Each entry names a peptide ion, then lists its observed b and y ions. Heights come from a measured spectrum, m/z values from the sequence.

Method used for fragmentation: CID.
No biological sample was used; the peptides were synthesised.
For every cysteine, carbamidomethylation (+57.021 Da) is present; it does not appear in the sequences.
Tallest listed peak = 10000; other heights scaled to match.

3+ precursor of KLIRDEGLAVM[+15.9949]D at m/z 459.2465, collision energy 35
134.045 (462) = y1
178.139 (4) = b3^2
242.186 (50) = b2
256.189 (16) = b4^2
281.080 (1637) = y2
313.703 (106) = b5^2
355.270 (38) = b3
378.224 (146) = b6^2
380.149 (282) = y3
406.735 (122) = b7^2
451.186 (690) = y4
463.277 (150) = b8^2
498.795 (1027) = b9^2
511.235 (42) = y9^2
511.371 (42) = b4
548.330 (7490) = b10^2
564.270 (209) = y5
567.777 (278) = y10^2
621.847 (10000) = b11^2
626.398 (48) = b5
750.334 (19) = y7
755.441 (25) = b6
812.462 (9) = b7
865.361 (3) = y8
925.547 (8) = b8
996.584 (18) = b9
1095.652 (1) = b10

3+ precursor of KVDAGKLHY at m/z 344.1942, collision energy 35
114.589 (1) = b2^2
160.074 (4) = y2^2
182.081 (7754) = y1
207.621 (40) = b4^2
216.616 (192) = y3^2
228.171 (223) = b2
236.132 (9) = b5^2
280.663 (1197) = y4^2
300.179 (161) = b6^2
309.174 (2617) = y5^2
319.140 (756) = y2
343.198 (5) = b3
344.692 (3230) = y6^2
402.206 (2271) = y7^2
414.235 (204) = b4
425.251 (5952) = b8^2
432.224 (2588) = y3
451.740 (10000) = y8^2
471.256 (273) = b5
560.319 (579) = y4
599.351 (97) = b6
617.341 (1061) = y5
688.378 (398) = y6
712.435 (4) = b7
803.405 (32) = y7

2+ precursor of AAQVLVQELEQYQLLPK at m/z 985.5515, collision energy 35
357.250 (2568) = y3
370.208 (1656) = b4
470.334 (2185) = y4
483.293 (1454) = b5
509.782 (740) = y8^2
566.324 (1191) = y9^2
582.361 (2087) = b6
598.392 (3296) = y5
710.420 (1204) = b7
744.409 (3806) = y12^2
761.456 (3713) = y6
800.951 (2296) = y13^2
839.462 (6929) = b8
889.514 (5508) = y7
914.514 (746) = y15^2
950.033 (4043) = y16^2
952.546 (7178) = b9
1018.557 (2485) = y8
1081.589 (2747) = b10
1131.641 (1453) = y9
1209.647 (3621) = b11
1260.683 (1929) = y10
1372.711 (3613) = b12
1388.742 (3420) = y11
1487.810 (1899) = y12
1500.769 (2006) = b13
1600.895 (427) = y13
1613.853 (4858) = b14
1699.963 (355) = y14
1726.937 (10000) = b15
1823.990 (399) = b16

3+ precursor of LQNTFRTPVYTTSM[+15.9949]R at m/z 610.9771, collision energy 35
175.119 (35) = y1
205.097 (19) = y3^2
242.150 (1178) = b2
255.621 (57) = y4^2
306.145 (105) = y5^2
322.154 (250) = y2
356.193 (185) = b3
387.676 (198) = y6^2
409.186 (471) = y3
431.233 (381) = b7^2
437.210 (50) = y7^2
457.241 (327) = b4
479.759 (229) = b8^2
510.234 (1061) = y4
529.293 (1469) = b9^2
536.261 (328) = y9^2
611.282 (23) = y5
661.349 (747) = b11^2
687.845 (664) = y11^2
711.872 (269) = b12^2
738.369 (1401) = y12^2
755.388 (143) = b13^2
760.410 (162) = b6
774.345 (1355) = y6
795.391 (10000) = y13^2
861.458 (486) = b7
873.413 (152) = y7
970.466 (241) = y8
1057.579 (311) = b9
1071.514 (50) = y9
1220.642 (33) = b10

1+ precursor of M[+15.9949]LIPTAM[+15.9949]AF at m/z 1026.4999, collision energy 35
374.211 (287) = b3
384.159 (59) = y3
455.196 (157) = y4
471.264 (6) = b4
556.244 (35) = y5
572.311 (86) = b5
643.348 (692) = b6
653.296 (10000) = y6
766.380 (653) = y7
790.384 (942) = b7
861.421 (1158) = b8
879.464 (116) = y8

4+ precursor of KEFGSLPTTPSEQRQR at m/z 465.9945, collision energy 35
152.092 (12) = y2^2
153.764 (7) = y3^3
175.119 (258) = y1
196.451 (13) = y4^3
203.110 (12) = b3^2
230.143 (22) = y3^2
239.465 (6) = y5^3
258.145 (82) = b2
268.475 (31) = y6^3
275.137 (213) = b5^2
294.172 (1061) = y4^2
300.826 (181) = y7^3
303.178 (320) = y2
331.679 (851) = b6^2
334.509 (91) = y8^3
368.191 (112) = y9^3
380.205 (376) = b7^2
400.542 (10000) = y10^3
402.210 (235) = y6^2
405.213 (141) = b3
430.729 (395) = b8^2
438.237 (543) = y11^3
450.736 (2563) = y7^2
459.279 (299) = y3
462.235 (3) = b4
467.248 (7) = y12^3
481.253 (453) = b9^2
486.255 (207) = y13^3
501.260 (619) = y8^2
520.267 (169) = b14^3
535.278 (294) = y14^3
549.267 (2781) = b5
551.784 (722) = y9^2
562.953 (322) = b15^3
573.295 (204) = b11^2
578.292 (542) = y15^3
587.337 (199) = y4
600.310 (6294) = y10^2
637.817 (44) = b12^2
656.852 (130) = y11^2
662.351 (5015) = b6
700.368 (45) = y12^2
716.380 (27) = y5
759.404 (17) = b7
802.413 (100) = y14^2
803.412 (74) = y6
860.451 (16) = b8
961.499 (16) = b9
1058.552 (7) = b10

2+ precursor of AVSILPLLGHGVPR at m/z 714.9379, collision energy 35
258.145 (131) = b3
272.172 (575) = y2
368.217 (197) = y7^2
371.229 (723) = b4
371.240 (723) = y3
428.262 (513) = y4
473.285 (1176) = y9^2
484.313 (542) = b5
501.311 (30) = b10^2
529.821 (1141) = b11^2
529.827 (1141) = y10^2
565.320 (510) = y5
579.356 (31) = b12^2
581.366 (112) = b6
586.369 (421) = y11^2
622.342 (1748) = y6
627.882 (55) = b13^2
629.885 (1132) = y12^2
679.419 (312) = y13^2
694.450 (232) = b7
735.426 (464) = y7
807.534 (261) = b8
848.510 (216) = y8
864.555 (122) = b9
945.563 (10000) = y9
1001.614 (456) = b10
1058.636 (1532) = b11
1058.647 (1532) = y10
1157.704 (1022) = b12
1171.731 (60) = y11
1254.757 (51) = b13
1258.763 (204) = y12

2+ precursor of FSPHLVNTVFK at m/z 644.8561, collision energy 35
235.108 (328) = b2
294.181 (260) = y2
332.160 (32) = b3
341.190 (31) = b6^2
354.208 (17) = y6^2
393.250 (49) = y3
398.211 (23) = b7^2
410.750 (5) = y7^2
448.735 (16) = b8^2
469.219 (240) = b4
479.279 (936) = y8^2
494.297 (128) = y4
498.269 (60) = b9^2
527.806 (10000) = y9^2
571.322 (450) = y10^2
571.803 (450) = b10^2
582.303 (570) = b5
608.340 (511) = y5
681.372 (243) = b6
707.409 (1304) = y6
795.415 (47) = b7
820.493 (1257) = y7
896.462 (52) = b8
957.552 (563) = y8
995.531 (282) = b9
1054.604 (374) = y9
1141.636 (22) = y10
1142.599 (210) = b10

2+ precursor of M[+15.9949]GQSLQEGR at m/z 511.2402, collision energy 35
175.119 (487) = y1
205.064 (1458) = b2
232.140 (2549) = y2
245.124 (147) = y4^2
301.666 (72) = y5^2
333.123 (3716) = b3
345.182 (65) = y6^2
361.183 (4834) = y3
409.212 (1096) = y7^2
420.155 (1141) = b4
489.242 (7544) = y4
533.239 (1488) = b5
602.326 (3135) = y5
661.297 (1534) = b6
689.358 (10000) = y6
790.340 (1461) = b7
817.416 (1727) = y7
847.361 (445) = b8
874.438 (1180) = y8

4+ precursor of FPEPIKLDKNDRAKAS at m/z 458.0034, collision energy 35
153.095 (1) = y3^2
177.087 (31) = y2
178.112 (1) = y5^3
216.454 (5) = y6^3
245.128 (237) = b2
254.468 (2) = y7^3
266.664 (143) = y5^2
297.167 (26) = y8^3
305.182 (6) = y3
324.177 (30) = y6^2
335.509 (11) = y9^3
356.874 (28) = b9^3
373.204 (562) = y10^3
374.171 (177) = b3
376.219 (24) = y4
381.199 (64) = y7^2
413.247 (101) = b7^2
415.902 (127) = y11^3
433.231 (42) = b11^3
445.246 (755) = y8^2
470.761 (71) = b8^2
471.224 (106) = b4
485.265 (43) = b12^3
485.947 (2776) = y13^3
502.760 (406) = y9^2
528.962 (1241) = y14^3
532.320 (112) = y5
534.808 (8) = b9^2
551.642 (165) = b14^3
559.302 (603) = y10^2
561.313 (10000) = y15^3
575.321 (157) = b15^3
584.308 (210) = b5
591.830 (20) = b10^2
623.349 (290) = y11^2
647.347 (39) = y6
649.343 (95) = b11^2
679.891 (45) = y12^2
712.403 (98) = b6
727.394 (16) = b12^2
728.418 (2152) = y13^2
761.390 (35) = y7
792.939 (32) = y14^2
825.487 (3) = b7
826.960 (9) = b14^2
841.465 (2) = y15^2
889.485 (16) = y8
940.514 (13) = b8
1004.512 (4) = y9
1117.596 (2) = y10

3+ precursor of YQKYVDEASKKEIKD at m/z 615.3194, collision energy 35
262.140 (928) = y2
292.129 (1385) = b2
292.147 (1385) = b4^2
375.224 (734) = y3
380.732 (142) = y6^2
399.195 (77) = b6^2
420.224 (350) = b3
424.248 (272) = y7^2
459.766 (1284) = y8^2
499.235 (335) = b8^2
504.266 (291) = y4
524.288 (2772) = y9^2
581.801 (589) = y10^2
583.287 (1987) = b4
606.798 (2714) = b10^2
631.335 (1104) = y11^2
632.361 (666) = y5
682.356 (468) = b5
712.867 (3092) = y12^2
735.367 (2067) = b12^2
760.456 (319) = y6
776.914 (10000) = y13^2
791.909 (1382) = b13^2
797.383 (1455) = b6
840.944 (408) = y14^2
847.488 (502) = y7
855.957 (110) = b14^2
918.525 (65) = y8
926.425 (326) = b7
997.463 (191) = b8
1047.568 (106) = y9
1162.595 (59) = y10
1212.589 (29) = b10

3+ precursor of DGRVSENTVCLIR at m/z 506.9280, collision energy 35
173.056 (34) = b2
175.119 (348) = y1
201.147 (90) = y3^2
214.616 (23) = b4^2
258.132 (17) = b5^2
281.163 (1013) = y4^2
288.203 (742) = y2
322.654 (64) = b6^2
329.157 (55) = b3
330.697 (889) = y5^2
379.675 (244) = b7^2
381.221 (412) = y6^2
401.287 (1132) = y3
428.225 (177) = b4
430.199 (2720) = b8^2
438.242 (337) = y7^2
479.733 (4155) = b9^2
515.257 (101) = b5
546.279 (113) = y9^2
559.748 (731) = b10^2
561.318 (10000) = y4
595.814 (86) = y10^2
616.290 (647) = b11^2
644.300 (432) = b6
660.386 (1824) = y5
672.832 (750) = b12^2
673.864 (250) = y11^2
702.375 (142) = y12^2
758.343 (460) = b7
761.434 (244) = y6
859.390 (891) = b8
875.477 (56) = y7
958.459 (374) = b9
1091.551 (7) = y9
1118.490 (11) = b10
1231.574 (8) = b11

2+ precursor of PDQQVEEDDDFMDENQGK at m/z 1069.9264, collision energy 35
332.193 (679) = y3
341.146 (1541) = b3
446.236 (2064) = y4
469.204 (3975) = b4
542.224 (952) = y9^2
568.273 (4329) = b5
575.278 (5337) = y5
599.738 (550) = y10^2
657.251 (743) = y11^2
690.305 (6128) = y6
697.315 (2408) = b6
721.772 (228) = y12^2
786.294 (905) = y13^2
821.346 (5376) = y7
826.358 (5093) = b7
835.828 (554) = y14^2
899.857 (2179) = y15^2
941.385 (4883) = b8
963.887 (5562) = y16^2
968.414 (10000) = y8
1056.412 (2145) = b9
1083.441 (4036) = y9
1171.439 (5474) = b10
1198.468 (4573) = y10
1313.495 (6899) = y11
1318.507 (1046) = b11
1442.538 (6997) = y12
1449.547 (3003) = b12
1564.574 (5073) = b13
1571.580 (9712) = y13
1670.649 (3364) = y14
1693.617 (1438) = b14
1807.660 (490) = b15
1935.719 (1093) = b16